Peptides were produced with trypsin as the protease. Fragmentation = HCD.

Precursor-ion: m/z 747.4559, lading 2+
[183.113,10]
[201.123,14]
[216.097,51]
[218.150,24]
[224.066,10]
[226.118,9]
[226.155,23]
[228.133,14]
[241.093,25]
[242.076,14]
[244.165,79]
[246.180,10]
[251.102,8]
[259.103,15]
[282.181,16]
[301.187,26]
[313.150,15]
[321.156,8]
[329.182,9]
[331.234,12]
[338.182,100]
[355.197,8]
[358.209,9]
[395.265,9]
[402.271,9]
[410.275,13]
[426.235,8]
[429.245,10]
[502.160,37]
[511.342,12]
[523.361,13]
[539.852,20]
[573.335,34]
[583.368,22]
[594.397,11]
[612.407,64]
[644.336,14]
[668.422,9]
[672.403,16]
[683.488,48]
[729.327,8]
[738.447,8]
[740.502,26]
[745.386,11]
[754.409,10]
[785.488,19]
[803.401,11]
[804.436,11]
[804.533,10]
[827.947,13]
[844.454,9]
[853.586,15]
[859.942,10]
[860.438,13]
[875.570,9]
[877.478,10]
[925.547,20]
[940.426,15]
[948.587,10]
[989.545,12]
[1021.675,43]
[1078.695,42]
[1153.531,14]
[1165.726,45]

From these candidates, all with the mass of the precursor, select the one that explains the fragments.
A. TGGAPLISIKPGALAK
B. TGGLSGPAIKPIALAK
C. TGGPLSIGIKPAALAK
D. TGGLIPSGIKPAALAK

TGGLSGPAIKPIALAK, listed as B.

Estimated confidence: confident, 99%
Labelled peaks: y2-NH3 at 201.123, b3 at 216.097, y2 at 218.150, int(GPA) at 226.118, int(GGL) at 228.133, int(PAI) at 282.181, a4 at 301.187, int(SGPA) at 313.150, b4 at 329.182, y3 at 331.234, int(LSGP) at 355.197, int(PIAL) at 395.265, y4 at 402.271, int(PAIK) at 410.275, y10 2+ at 511.342, y11 2+ at 539.852, b13-H2O 2+ at 573.335, y12 2+ at 583.368, y6 at 612.407, y14 2+ at 668.422, precursor-H2O 2+ at 738.447, y7 at 740.502, b9 at 754.409, y8 at 853.586, y10 at 1021.675, y11 at 1078.695, y12 at 1165.726